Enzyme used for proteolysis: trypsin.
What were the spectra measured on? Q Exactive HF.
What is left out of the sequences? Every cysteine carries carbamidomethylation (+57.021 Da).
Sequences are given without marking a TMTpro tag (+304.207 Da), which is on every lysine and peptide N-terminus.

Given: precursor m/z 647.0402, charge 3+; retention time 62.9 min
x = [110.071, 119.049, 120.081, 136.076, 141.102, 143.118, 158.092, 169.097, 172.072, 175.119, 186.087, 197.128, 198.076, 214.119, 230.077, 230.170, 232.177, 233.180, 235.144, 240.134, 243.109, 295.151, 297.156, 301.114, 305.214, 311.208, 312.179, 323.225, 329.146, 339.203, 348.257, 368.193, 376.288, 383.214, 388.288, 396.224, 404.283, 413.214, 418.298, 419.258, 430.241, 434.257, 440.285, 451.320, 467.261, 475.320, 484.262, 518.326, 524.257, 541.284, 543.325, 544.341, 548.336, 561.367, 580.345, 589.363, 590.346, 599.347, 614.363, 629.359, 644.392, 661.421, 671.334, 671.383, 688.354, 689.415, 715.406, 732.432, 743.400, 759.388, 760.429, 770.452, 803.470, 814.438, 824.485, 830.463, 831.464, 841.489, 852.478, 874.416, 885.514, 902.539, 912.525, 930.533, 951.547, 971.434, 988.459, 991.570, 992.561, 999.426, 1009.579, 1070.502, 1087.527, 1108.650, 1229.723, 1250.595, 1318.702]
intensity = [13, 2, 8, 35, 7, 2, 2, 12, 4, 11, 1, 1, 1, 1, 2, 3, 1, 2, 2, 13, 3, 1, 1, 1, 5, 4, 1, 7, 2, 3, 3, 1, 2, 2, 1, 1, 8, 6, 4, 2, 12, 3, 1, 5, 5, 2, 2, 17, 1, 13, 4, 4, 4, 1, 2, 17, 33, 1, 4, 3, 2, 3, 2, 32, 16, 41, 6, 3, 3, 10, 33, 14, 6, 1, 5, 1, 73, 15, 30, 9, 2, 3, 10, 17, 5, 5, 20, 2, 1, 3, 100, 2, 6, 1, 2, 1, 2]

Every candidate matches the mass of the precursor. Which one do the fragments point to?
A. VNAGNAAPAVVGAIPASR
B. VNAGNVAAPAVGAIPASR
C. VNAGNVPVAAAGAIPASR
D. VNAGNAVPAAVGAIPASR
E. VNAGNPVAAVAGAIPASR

VNAGNAVPAAVGAIPASR, listed as D. Count of matched b and y ions: 13 for A, 14 for B, 10 for C, 17 for D and 12 for E.

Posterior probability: 99%
Assignments:
175.12 y1 +R
430.24 y4 +PAS
543.33 y5 +I
614.36 y6 +A
671.38 y7 +G
770.45 y8 +V
841.49 y9 +A
912.53 y10 +A
1009.58 y11 +P
1108.65 y12 +V
590.35 y13^2 +A
404.28 b1 +V
518.33 b2 +N
589.36 b3 +A
760.43 b5 +GN
831.46 b6 +A
930.53 b7 +V
158.09 y1-17
413.21 y4-17
991.57 y11-18
992.56 y11-17
629.36 b4-17
743.40 b5-17
814.44 b6-17
376.29 a1
561.37 a3
732.43 a5
803.47 a6
902.54 a7
141.10 int. PA-28
169.10 int. PA
172.07 int. GN
186.09 int. NA
197.13 int. VP
240.13 int. PAA
243.11 int. NAG
339.20 int. AVPA
396.22 int. PAAVG
467.26 int. PAAVGA
305.21 intact tag
Probable second peptide in the scan: LGDVYVNDAFGTAHR/3 at m/z 647.00, with y2 312.18, y3 383.21, b2 475.32, y4 484.26, y5 541.28, y6 688.35, b4 689.42, y7 759.39, b5 852.48, y8 874.42, b6 951.55, y9 988.46, y10 1087.53, y11 1250.60